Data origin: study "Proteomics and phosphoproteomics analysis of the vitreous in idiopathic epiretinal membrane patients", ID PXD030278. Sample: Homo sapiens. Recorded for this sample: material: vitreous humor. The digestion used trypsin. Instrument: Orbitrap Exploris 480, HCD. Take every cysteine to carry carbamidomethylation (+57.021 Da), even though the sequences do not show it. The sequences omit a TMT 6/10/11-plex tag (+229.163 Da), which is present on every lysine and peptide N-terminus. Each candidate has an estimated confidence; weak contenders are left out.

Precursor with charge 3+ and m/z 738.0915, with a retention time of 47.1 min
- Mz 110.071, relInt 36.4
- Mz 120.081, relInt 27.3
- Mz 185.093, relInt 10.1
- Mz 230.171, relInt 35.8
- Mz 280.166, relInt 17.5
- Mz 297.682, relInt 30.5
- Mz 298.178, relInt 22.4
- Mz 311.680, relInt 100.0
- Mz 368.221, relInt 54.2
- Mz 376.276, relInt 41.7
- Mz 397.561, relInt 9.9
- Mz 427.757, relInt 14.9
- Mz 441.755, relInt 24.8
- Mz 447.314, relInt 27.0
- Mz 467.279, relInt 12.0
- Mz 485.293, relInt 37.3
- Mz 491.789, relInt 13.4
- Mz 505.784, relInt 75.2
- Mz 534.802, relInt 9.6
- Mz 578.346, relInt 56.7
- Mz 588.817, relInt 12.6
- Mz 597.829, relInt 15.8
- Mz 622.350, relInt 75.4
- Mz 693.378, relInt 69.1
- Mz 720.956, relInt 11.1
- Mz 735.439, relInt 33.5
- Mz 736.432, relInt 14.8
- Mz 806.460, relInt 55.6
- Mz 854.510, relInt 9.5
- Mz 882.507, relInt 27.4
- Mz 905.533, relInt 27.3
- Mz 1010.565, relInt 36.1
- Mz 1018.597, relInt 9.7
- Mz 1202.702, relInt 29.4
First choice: GPTHLFQPSLVLDMAK
Match confidence: near certain
Explained intensity: 89% | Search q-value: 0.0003 | Protein match: Retinol-binding protein 3 (RBP3, P10745) | Position in protein: 18-33 | Peptide ends: one end was not made by the enzyme | Order not shown by the fragments: G1-T3, P8-S9
Fragment matches:
311.680	b4^2
622.350	b4
505.784	b7^2
693.378	y4
578.346	y3
806.460	y5
368.221	b5^2
376.276	y1
485.293	b3
110.071	immonium H
1010.565	b7
230.171	whole tag
735.439	b5
1202.702	y9
882.507	b6
120.081	immonium F
905.533	y6
447.314	y2
441.755	b6^2
298.178	int PSL
280.166	int PSL-18
597.829	b9^2
588.817	b9-18^2
467.279	b3-18
185.093	int PS
854.510	a6